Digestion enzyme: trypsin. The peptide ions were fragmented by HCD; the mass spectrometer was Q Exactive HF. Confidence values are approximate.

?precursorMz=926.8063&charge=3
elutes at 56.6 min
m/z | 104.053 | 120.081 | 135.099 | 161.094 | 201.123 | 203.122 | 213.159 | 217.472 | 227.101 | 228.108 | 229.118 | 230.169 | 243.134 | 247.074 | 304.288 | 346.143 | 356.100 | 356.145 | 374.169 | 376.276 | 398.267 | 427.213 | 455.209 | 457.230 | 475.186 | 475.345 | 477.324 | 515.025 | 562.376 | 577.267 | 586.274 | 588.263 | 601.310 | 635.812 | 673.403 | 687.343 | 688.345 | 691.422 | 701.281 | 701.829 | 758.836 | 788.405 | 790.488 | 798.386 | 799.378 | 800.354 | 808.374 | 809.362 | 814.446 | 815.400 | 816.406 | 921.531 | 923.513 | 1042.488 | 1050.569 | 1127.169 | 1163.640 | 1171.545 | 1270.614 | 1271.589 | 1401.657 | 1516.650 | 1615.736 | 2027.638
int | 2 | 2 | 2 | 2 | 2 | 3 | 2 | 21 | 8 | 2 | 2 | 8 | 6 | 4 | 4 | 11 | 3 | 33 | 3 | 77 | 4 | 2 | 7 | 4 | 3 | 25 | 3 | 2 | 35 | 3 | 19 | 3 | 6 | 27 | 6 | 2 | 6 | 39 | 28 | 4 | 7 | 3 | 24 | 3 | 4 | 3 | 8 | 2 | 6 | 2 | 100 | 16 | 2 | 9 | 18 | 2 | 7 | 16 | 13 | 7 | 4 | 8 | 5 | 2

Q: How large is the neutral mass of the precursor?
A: 2777.397 Da, i.e. (m/z − 1.00728) × 3.

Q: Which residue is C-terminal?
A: That is lysine (K).

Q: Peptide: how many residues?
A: It contains 20 residues.

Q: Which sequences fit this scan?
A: [TMT6plex]-QQDSQPEEVMDVLEMVESVK[TMT6plex]
Match confidence: 0.99
Other possibilities: none close

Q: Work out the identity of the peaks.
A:
104.05 immonium M
201.12 internal-EV-CO
213.16 internal-VL
227.10 internal-PE
229.12 internal-EV
230.17 whole tag
243.13 internal-LE
247.07 internal-MD
346.14 internal-VMD
356.15 internal-PEE
376.28 y1
457.23 internal-DVLE
475.19 internal-EVMD
475.35 y2
562.38 y3
601.31 b3
673.40 y4-H2O
688.35 b4
691.42 y4
701.28 internal-PEEVMD
788.41 a5
790.49 y5
798.39 b5-H2O
799.38 b5-NH3
816.41 b5
921.53 y6
1042.49 b7
1050.57 y7
1163.64 y8
1171.55 b8
1270.61 b9
1401.66 b10
1615.74 b12

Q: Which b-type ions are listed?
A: b3, b4, b5, b7, b8, b9, b10 and b12.

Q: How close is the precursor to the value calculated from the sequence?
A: A theoretical m/z of 926.8029 puts the error at +3.7 ppm.